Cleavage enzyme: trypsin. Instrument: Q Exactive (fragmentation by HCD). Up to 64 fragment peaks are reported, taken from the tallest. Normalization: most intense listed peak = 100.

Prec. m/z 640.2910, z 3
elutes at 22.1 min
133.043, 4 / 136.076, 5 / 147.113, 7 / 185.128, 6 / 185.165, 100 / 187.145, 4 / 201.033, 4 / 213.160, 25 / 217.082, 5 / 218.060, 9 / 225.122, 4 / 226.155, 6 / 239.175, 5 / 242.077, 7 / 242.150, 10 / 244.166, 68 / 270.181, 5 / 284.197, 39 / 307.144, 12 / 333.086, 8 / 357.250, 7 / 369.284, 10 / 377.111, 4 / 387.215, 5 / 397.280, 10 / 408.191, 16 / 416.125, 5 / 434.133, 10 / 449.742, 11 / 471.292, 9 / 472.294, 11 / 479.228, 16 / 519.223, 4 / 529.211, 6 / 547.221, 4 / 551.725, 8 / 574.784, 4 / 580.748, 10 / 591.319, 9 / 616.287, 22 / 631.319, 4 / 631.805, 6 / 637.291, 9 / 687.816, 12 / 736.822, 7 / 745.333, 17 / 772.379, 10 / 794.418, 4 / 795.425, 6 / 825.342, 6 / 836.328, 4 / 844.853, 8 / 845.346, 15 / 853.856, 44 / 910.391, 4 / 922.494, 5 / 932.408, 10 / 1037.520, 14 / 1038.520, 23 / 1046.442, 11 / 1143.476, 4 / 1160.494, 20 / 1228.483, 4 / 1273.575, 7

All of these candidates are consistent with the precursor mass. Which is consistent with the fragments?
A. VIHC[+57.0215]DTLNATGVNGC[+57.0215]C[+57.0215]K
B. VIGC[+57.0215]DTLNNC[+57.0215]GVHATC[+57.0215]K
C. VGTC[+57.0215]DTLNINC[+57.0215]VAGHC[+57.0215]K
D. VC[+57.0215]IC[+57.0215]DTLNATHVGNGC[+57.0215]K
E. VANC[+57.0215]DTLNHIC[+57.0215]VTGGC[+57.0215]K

The answer is VIGC[+57.0215]DTLNNC[+57.0215]GVHATC[+57.0215]K, option B.

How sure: 99%
Identified fragments:
- 133.043: immonium C(cam)
- 147.113: y1
- 185.165: a2
- 213.160: b2
- 217.082: int DT
- 218.060: int GC[+57.0215]
- 270.181: b3
- 307.144: y2
- 333.086: int GC[+57.0215]D
- 377.111: int C[+57.0215]DT
- 408.191: y3
- 434.133: int GC[+57.0215]DT
- 479.228: y4
- 580.748: y10^2
- 616.287: y5
- 637.291: y11^2
- 687.816: y12^2
- 736.822: y13-NH3^2
- 745.333: y13^2
- 772.379: y7
- 825.342: y14^2
- 844.853: y15-H2O^2
- 845.346: y15-NH3^2
- 853.856: y15^2
- 910.391: y16^2
- 932.408: y8
- 1046.442: y9
- 1143.476: y10-NH3
- 1160.494: y10
- 1273.575: y11